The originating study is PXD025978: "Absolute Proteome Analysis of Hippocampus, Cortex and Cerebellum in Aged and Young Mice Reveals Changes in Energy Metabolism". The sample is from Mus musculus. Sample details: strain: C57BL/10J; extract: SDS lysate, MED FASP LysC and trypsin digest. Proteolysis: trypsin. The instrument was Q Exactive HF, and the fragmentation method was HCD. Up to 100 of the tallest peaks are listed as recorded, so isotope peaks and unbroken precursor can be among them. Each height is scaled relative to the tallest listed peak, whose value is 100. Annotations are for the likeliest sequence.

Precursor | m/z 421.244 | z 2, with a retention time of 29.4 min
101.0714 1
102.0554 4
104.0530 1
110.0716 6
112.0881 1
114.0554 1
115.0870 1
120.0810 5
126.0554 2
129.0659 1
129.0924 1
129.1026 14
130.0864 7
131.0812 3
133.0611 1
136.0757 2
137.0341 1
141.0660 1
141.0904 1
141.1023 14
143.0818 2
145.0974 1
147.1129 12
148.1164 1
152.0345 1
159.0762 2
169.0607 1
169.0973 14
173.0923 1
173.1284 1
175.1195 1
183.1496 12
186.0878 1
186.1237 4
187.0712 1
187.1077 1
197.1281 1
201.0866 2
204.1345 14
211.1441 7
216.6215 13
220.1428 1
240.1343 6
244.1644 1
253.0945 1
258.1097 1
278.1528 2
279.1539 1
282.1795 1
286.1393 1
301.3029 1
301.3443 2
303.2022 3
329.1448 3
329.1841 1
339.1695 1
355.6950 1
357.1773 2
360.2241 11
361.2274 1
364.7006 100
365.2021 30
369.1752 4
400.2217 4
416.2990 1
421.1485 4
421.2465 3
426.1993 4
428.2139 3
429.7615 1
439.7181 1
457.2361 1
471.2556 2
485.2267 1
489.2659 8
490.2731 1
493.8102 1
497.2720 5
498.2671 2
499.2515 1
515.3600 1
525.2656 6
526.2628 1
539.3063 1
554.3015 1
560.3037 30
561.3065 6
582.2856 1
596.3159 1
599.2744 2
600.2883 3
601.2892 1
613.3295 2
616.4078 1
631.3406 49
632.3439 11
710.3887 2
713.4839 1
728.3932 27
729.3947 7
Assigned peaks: [(147.1129, "y1"), (204.1345, "y2"), (303.2022, "y3"), (360.2241, "y4"), (489.2659, "y5"), (560.3037, "y6"), (631.3406, "y7"), (728.3932, "y8"), (364.7006, "y8^2+"), (211.1441, "b2"), (282.1795, "b3"), (129.1026, "y1-H2O"), (130.0864, "y1-NH3"), (186.1237, "y2-H2O"), (187.1077, "y2-NH3"), (471.2556, "y5-H2O"), (613.3295, "y7-H2O"), (710.3887, "y8-H2O"), (355.6950, "y8-H2O^2+"), (183.1496, "a2"), (115.0870, "AA-CO internal"), (141.1023, "PA-CO internal"), (143.0818, "AA internal"), (159.0762, "EG-CO internal"), (169.0607, "EG-H2O internal"), (169.0973, "PA internal"), (173.0923, "AE-CO internal"), (187.0712, "EG internal"), (201.0866, "AE internal"), (240.1343, "PAA internal"), (258.1097, "AEG internal"), (286.1393, "EGV internal"), (329.1448, "AAEG internal"), (357.1773, "AEGV internal"), (369.1752, "PAAE internal"), (426.1993, "PAAEG internal"), (525.2656, "PAAEGV internal"), (102.0554, "imm. E"), (148.1164, "y1 iso1"), (361.2274, "y4 iso1"), (365.2021, "y8^2+ iso1"), (490.2731, "y5 iso1"), (561.3065, "y6 iso1"), (632.3439, "y7 iso1"), (729.3947, "y8 iso1")]
Hits:
1) LPAAEGVGK (0.99)
PTMs: none; Elemental formula: C37H64N10O12; Explained intensity: 82%; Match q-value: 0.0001; Taxon: Mus musculus; Measured neutral mass: 840.473 Da